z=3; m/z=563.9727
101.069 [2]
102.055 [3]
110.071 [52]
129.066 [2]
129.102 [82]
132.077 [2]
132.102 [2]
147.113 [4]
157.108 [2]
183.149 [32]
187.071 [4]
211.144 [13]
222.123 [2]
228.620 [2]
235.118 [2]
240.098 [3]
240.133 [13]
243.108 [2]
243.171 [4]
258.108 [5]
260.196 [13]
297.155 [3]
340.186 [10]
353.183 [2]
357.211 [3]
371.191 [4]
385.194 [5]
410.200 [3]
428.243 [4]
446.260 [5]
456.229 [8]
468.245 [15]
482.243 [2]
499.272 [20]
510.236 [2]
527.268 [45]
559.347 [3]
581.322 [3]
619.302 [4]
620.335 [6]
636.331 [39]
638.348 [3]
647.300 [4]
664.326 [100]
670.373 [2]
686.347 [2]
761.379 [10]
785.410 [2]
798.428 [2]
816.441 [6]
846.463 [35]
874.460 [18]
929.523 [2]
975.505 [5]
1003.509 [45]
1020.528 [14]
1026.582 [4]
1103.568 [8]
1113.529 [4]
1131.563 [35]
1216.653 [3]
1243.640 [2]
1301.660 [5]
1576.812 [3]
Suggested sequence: RNNAAHPIEQIGEKL
Confidence in the match: 0.99
Modifications: none
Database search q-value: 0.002
Order not fixed by the main ion series: R1-N3
Marked peaks: 132.102 = y1 +L; 260.196 = y2 +K; 446.260 = y4 +GE; 559.347 = y5 +I; 816.441 = y7 +EQ; 929.523 = y8 +I; 1026.582 = y9 +P; 385.194 = b3 +RNN; 456.229 = b4 +A; 228.620 = b4++; 527.268 = b5 +A; 664.326 = b6 +H; 761.379 = b7 +P; 874.460 = b8 +I; 1003.509 = b9 +E; 1131.563 = b10 +Q; 1301.660 = b12 +IG; 243.171 = y2-NH3; 670.373 = y6-NH3; 798.428 = y7-H2O; 1216.653 = y11-H2O; 510.236 = b5-NH3; 647.300 = b6-NH3; 499.272 = a5; 636.331 = a6; 846.463 = a8; 975.505 = a9; 1103.568 = a10; 183.149 = internal PI-CO; 187.071 = internal GE; 211.144 = internal PI; 235.118 = internal HP; 240.098 = internal EQ-H2O; 258.108 = internal EQ; 340.186 = internal PIE; 353.183 = internal IEQ-H2O; 371.191 = internal IEQ; 468.245 = internal PIEQ; 638.348 = internal PIEQIG; 101.069 = immonium Q; 102.055 = immonium E; 110.071 = immonium H

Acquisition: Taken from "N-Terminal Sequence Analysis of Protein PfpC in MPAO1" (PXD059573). Sample organism: Pseudomonas aeruginosa PAO1. The proteins were cleaved with chymotrypsin. Instrument for these spectra: Q Exactive HF.